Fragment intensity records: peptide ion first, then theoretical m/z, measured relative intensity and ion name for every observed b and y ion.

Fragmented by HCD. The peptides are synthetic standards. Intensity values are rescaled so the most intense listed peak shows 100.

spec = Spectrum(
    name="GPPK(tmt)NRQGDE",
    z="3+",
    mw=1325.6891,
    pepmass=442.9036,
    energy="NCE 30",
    peaks=[
    (148.060,3,"y1"),
    (155.081,8,"b2"),
    (263.087,1,"y2"),
    (305.200,1,"b4²⁺"),
    (440.272,3,"b6²⁺"),
    (504.301,1,"b7²⁺"),
    (532.812,3,"b8²⁺"),
    (538.288,7,"y7²⁺"),
    (586.815,100,"y8²⁺"),
    (590.325,7,"b9²⁺"),
    (718.311,5,"y6")
]
)

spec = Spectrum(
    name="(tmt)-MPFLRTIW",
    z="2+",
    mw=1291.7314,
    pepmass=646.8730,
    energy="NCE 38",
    peaks=[
    (205.097,16,"y1"),
    (318.181,7,"y2"),
    (361.211,74,"b1"),
    (437.762,29,"b5²⁺"),
    (458.263,6,"b2"),
    (466.771,4,"y7²⁺"),
    (488.286,13,"b6²⁺"),
    (544.828,10,"b7²⁺"),
    (575.330,5,"y4"),
    (605.332,30,"b3"),
    (718.416,17,"b4"),
    (835.482,4,"y6"),
    (932.535,100,"y7")
]
)

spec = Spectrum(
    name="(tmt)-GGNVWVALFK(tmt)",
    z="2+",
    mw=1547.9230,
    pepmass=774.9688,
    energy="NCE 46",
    peaks=[
    (287.192,12,"b1"),
    (344.213,17,"b2"),
    (376.276,29,"y1"),
    (458.256,100,"b3"),
    (523.344,22,"y2"),
    (557.324,72,"b4"),
    (636.428,10,"y3"),
    (707.465,11,"y4"),
    (743.404,41,"b5"),
    (806.534,4,"y5"),
    (842.472,19,"b6"),
    (913.509,10,"b7"),
    (992.613,1,"y6"),
    (1026.593,1,"b8")
]
)

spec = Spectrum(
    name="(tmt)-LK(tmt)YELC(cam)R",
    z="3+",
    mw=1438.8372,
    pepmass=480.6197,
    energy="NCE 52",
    peaks=[
    (175.119,100,"y1"),
    (335.150,20,"y2"),
    (343.254,45,"b1"),
    (350.760,49,"b2²⁺"),
    (432.291,16,"b3²⁺"),
    (448.234,30,"y3"),
    (496.813,13,"b4²⁺"),
    (577.276,9,"y4"),
    (740.340,9,"y5")
]
)

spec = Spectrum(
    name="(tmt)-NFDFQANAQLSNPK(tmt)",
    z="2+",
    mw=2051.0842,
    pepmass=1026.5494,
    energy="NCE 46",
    peaks=[
    (344.213,58,"b1"),
    (376.276,27,"y1"),
    (473.328,75,"y2"),
    (491.282,17,"b2"),
    (587.371,4,"y3"),
    (606.308,100,"b3"),
    (674.403,4,"y4"),
    (753.377,17,"b4"),
    (787.488,1,"y5"),
    (881.435,17,"b5"),
    (952.473,7,"b6"),
    (1066.516,6,"b7"),
    (1137.553,2,"b8"),
    (1265.611,1,"b9")
]
)

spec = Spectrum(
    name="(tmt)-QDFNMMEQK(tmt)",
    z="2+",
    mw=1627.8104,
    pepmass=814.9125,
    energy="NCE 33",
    peaks=[
    (358.229,40,"b1"),
    (376.276,37,"y1"),
    (473.256,100,"b2"),
    (504.334,48,"y2"),
    (620.324,21,"b3"),
    (633.377,27,"y3"),
    (734.367,40,"b4"),
    (764.417,34,"y4"),
    (865.408,34,"b5"),
    (895.458,24,"y5"),
    (996.448,34,"b6"),
    (1009.501,27,"y6"),
    (1125.491,43,"b7"),
    (1156.569,53,"y7"),
    (1253.549,26,"b8"),
    (1271.596,44,"y8")
]
)

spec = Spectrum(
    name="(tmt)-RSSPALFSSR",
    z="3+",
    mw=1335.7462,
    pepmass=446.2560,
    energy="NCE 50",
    peaks=[
    (175.119,100,"y1"),
    (193.639,42,"b1²⁺"),
    (237.155,10,"b2²⁺"),
    (262.151,15,"y2"),
    (280.671,13,"b3²⁺"),
    (329.198,9,"b4²⁺"),
    (349.183,31,"y3"),
    (364.716,26,"b5²⁺"),
    (386.271,12,"b1"),
    (421.258,3,"b6²⁺"),
    (473.303,4,"b2"),
    (496.251,34,"y4"),
    (560.335,5,"b3"),
    (609.336,14,"y5"),
    (657.388,13,"b4"),
    (680.373,13,"y6"),
    (728.425,20,"b5"),
    (777.425,5,"y7"),
    (841.509,1,"b6"),
    (951.489,2,"y9")
]
)

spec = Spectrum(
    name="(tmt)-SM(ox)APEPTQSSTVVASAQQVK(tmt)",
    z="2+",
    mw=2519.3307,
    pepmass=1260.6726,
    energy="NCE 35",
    peaks=[
    (317.202,21,"b1"),
    (376.276,100,"y1"),
    (464.238,29,"b2"),
    (475.344,41,"y2"),
    (535.275,43,"b3"),
    (603.403,32,"y3"),
    (632.328,4,"b4"),
    (731.461,40,"y4"),
    (761.370,56,"b5"),
    (802.498,32,"y5"),
    (880.491,6,"y15²⁺"),
    (889.530,58,"y6"),
    (959.471,11,"b7"),
    (960.568,71,"y7"),
    (993.539,10,"y17²⁺"),
    (1029.057,4,"y18²⁺"),
    (1059.636,62,"y8"),
    (1087.529,12,"b8"),
    (1158.704,21,"y9"),
    (1174.561,6,"b9"),
    (1346.784,24,"y11"),
    (1362.641,9,"b11"),
    (1433.816,31,"y12"),
    (1461.709,13,"b12"),
    (1560.778,10,"b13"),
    (1561.875,19,"y13"),
    (1631.815,6,"b14"),
    (1662.922,3,"y14"),
    (1759.975,46,"y15"),
    (1889.018,4,"y16"),
    (1986.071,19,"y17")
]
)

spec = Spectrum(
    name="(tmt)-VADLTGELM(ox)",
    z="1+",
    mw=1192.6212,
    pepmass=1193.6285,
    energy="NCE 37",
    peaks=[
    (166.053,2,"y1"),
    (279.137,2,"y2"),
    (329.239,24,"b1"),
    (400.276,14,"b2"),
    (515.303,100,"b3"),
    (628.387,24,"b4"),
    (729.434,16,"b5"),
    (786.456,16,"b6"),
    (915.498,33,"b7"),
    (1028.583,6,"b8")
]
)

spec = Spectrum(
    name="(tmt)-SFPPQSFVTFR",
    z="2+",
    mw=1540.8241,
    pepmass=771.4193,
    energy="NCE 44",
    peaks=[
    (175.119,42,"y1"),
    (317.202,100,"b1"),
    (322.187,11,"y2"),
    (423.235,10,"y3"),
    (464.271,76,"b2"),
    (491.261,3,"y8²⁺"),
    (522.303,6,"y4"),
    (539.788,3,"y9²⁺"),
    (561.323,9,"b3"),
    (669.372,5,"y5"),
    (756.404,11,"y6"),
    (786.435,6,"b5"),
    (873.467,9,"b6"),
    (884.462,6,"y7"),
    (981.515,16,"y8"),
    (1020.535,3,"b7"),
    (1078.568,20,"y9"),
    (1225.636,4,"y10")
]
)

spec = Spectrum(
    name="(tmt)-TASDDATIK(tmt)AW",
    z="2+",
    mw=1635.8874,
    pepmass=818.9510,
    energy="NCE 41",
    peaks=[
    (205.097,1,"y1"),
    (276.134,1,"y2"),
    (331.218,36,"b1"),
    (402.255,22,"b2"),
    (489.287,12,"b3"),
    (604.314,45,"b4"),
    (633.392,35,"y3"),
    (681.387,21,"b9²⁺"),
    (716.906,5,"b10²⁺"),
    (719.341,100,"b5"),
    (746.476,14,"y4"),
    (790.378,40,"b6"),
    (891.426,53,"b7"),
    (918.561,15,"y6"),
    (1004.510,20,"b8"),
    (1033.588,6,"y7"),
    (1148.615,2,"y8"),
    (1235.647,3,"y9"),
    (1306.684,2,"y10")
]
)

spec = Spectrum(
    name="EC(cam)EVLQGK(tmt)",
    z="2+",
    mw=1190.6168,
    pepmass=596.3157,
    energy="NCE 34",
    peaks=[
    (290.081,25,"b2"),
    (376.276,25,"y1"),
    (419.123,37,"b3"),
    (433.297,97,"y2"),
    (518.192,14,"b4"),
    (561.356,100,"y3"),
    (631.276,7,"b5"),
    (674.440,91,"y4"),
    (773.508,23,"y5"),
    (902.551,12,"y6")
]
)